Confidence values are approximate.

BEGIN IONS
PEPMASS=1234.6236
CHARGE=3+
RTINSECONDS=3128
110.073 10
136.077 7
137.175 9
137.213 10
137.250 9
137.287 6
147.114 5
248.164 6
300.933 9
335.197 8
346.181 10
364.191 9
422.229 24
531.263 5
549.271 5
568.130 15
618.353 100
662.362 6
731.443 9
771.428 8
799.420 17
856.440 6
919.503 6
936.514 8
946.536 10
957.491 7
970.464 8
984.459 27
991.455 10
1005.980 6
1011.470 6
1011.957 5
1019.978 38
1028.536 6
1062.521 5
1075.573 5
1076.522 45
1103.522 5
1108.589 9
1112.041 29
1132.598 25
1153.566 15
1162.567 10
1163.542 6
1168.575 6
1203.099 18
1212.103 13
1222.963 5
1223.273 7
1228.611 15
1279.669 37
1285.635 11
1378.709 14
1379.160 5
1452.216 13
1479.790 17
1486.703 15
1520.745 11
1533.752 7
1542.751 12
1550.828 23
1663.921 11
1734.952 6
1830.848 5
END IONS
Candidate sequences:
1) ISYINAHGTATGANDSGEAHAIATVFGENTLPVSSTK, confident, 99%
Precursor mass error: +14.1 ppm
Intensity explained: 82%
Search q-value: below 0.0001
Measured neutral mass: 3700.849 Da
Peak assignments:
| m/z | ion |
|---|---|
| 110.073 | imm(H) |
| 136.077 | imm(Y) |
| 147.114 | y1 |
| 248.164 | y2 |
| 335.197 | y3 |
| 346.181 | b3-18 |
| 364.191 | b3 |
| 422.229 | y4 |
| 618.353 | y6 |
| 662.362 | b6 |
| 731.443 | y7 |
| 771.428 | a7 |
| 799.420 | b7 |
| 856.440 | b8 |
| 936.514 | y18(2+) |
| 946.536 | y9 |
| 957.491 | b9 |
| 984.459 | b20(2+) |
| 1011.470 | b21-17(2+) |
| 1019.978 | b21(2+) |
| 1028.536 | b10 |
| 1075.573 | y10 |
| 1076.522 | b22(2+) |
| 1103.522 | b23-17(2+) |
| 1108.589 | y22(2+) |
| 1112.041 | b23(2+) |
| 1132.598 | y11 |
| 1153.566 | b24-18(2+) |
| 1162.567 | b24(2+) |
| 1203.099 | b25-18(2+) |
| 1212.103 | b25(2+) |
| 1228.611 | precursor-18(3+) |
| 1279.669 | y12 |
| 1285.635 | b26(2+) |
| 1452.216 | y30(2+) |
| 1479.790 | y14 |
| 1486.703 | b15 |
| 1520.745 | y31(2+) |
| 1533.752 | b31-18(2+) |
| 1542.751 | b31(2+) |
| 1550.828 | y15 |
| 1663.921 | y16 |
| 1734.952 | y17 |
| 1830.848 | b19 |

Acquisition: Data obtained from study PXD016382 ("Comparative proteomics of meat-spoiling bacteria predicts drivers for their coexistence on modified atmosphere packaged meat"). Recorded for this sample: material: bacterial cells; medium: meat simulation medium; time: exponential growth phase. The sample was digested using trypsin. Spectra were recorded on Q Exactive HF-X using HCD fragmentation.